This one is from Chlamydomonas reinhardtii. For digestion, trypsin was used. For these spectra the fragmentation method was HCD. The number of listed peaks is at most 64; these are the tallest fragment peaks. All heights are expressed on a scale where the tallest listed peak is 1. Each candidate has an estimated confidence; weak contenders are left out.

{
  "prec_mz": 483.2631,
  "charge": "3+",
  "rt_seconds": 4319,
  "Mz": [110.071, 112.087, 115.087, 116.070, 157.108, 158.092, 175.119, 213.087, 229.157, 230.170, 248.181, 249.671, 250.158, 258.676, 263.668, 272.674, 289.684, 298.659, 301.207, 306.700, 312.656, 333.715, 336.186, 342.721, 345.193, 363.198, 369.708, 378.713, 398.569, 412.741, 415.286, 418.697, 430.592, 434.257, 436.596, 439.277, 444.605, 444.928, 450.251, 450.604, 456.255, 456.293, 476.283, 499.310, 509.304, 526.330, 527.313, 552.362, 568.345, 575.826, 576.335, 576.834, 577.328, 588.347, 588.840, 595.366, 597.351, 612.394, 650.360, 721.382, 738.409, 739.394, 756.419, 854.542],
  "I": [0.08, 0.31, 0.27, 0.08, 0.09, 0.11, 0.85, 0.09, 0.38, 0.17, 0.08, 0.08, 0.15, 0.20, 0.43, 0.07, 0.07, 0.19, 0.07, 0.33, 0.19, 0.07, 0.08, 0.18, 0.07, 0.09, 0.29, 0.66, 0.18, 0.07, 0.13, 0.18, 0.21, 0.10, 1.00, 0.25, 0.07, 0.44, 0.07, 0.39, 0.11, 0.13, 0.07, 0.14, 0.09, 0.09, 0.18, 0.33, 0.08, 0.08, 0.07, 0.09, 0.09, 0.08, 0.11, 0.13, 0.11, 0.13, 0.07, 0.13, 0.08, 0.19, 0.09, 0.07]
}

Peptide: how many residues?
10 amino acid residues.

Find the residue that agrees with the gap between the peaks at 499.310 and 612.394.
A gap of 113.084 fits leucine or isoleucine (L/I), residue mass 113.084.

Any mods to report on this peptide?
Yes, it is modified: a TMT 6/10/11-plex tag on the N-terminus and phosphorylation on S3.

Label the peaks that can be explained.
175.119 [y1], 499.310 [y4], 250.158 [y4²⁺], 612.394 [y5], 306.700 [y5²⁺], 412.741 [y7²⁺], 301.207 [b1], 229.157 [b2²⁺], 312.656 [b3²⁺], 418.697 [b5²⁺], 157.108 [y1-H2O], 158.092 [y1-NH3], 595.366 [y5-NH3], 526.330 [b3-H3PO4], 263.668 [b3-H3PO4²⁺], 738.409 [b5-H3PO4], 369.708 [b5-H3PO4²⁺], 588.347 [b9-H3PO4²⁺], 450.604 [prec-H3PO4³⁺], 650.360 [internal PDLPAR], 112.087 [Imm-R-NH3], 230.170 [intact tag]

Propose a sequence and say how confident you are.
(tmt)-ARS(ph)PDLPARR
Match confidence: 99%

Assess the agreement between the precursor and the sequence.
With a calculated m/z of 483.2626, the error comes to +1.0 ppm.